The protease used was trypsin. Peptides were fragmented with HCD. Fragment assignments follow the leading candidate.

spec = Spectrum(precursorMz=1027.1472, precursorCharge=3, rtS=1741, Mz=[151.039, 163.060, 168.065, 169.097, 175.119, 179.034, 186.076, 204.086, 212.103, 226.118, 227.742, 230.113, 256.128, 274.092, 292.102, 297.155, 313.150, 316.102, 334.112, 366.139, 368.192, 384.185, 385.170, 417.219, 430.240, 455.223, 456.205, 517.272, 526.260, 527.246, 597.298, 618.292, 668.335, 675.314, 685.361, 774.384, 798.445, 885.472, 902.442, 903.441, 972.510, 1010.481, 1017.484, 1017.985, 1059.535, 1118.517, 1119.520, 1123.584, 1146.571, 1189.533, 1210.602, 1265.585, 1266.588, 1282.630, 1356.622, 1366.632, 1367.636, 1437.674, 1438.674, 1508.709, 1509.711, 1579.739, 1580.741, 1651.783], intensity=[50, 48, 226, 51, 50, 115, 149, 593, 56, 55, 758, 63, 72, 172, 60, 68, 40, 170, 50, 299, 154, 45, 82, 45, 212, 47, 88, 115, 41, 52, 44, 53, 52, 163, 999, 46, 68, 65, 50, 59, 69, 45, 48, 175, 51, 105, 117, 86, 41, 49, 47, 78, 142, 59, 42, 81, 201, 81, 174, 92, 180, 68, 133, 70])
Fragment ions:
175.119  y1 +R
430.240  y4 +PAS
517.272  y5 +S
685.361  y7 +PA
798.445  y8 +L
885.472  y9 +S
972.510  y10 +S
1059.535  y11 +S
1146.571  y12 +S
1356.622  y30^2
226.118  b3 +GPA
297.155  b4 +A
368.192  b5 +A
1010.481  b13
1210.602  b15 +LS
668.335  y7-17
256.128  PAS internal
Match: GPAAAPASASASALSAGSSSSC(cam)SSSSSLPASPASR, probable, 90%
PTMs: carbamidomethylation on C22 | Monoisotopic mass: 3078.4160 Da | Error: +1.2 ppm | Explained intensity: 28% | Bond coverage: 14 of 34 | Measured neutral mass: 3078.420 Da
Likely co-fragmented peptide: QTTAAAAATFSEQVGGGSGGAGR [z=2] - b2 230.113, y5 417.219, y8 618.292, y9 675.314, y10 774.384, y11 902.442, y13 1118.517, y14 1265.585, y15 1366.632, y16 1437.674, y17 1508.709, y18 1579.739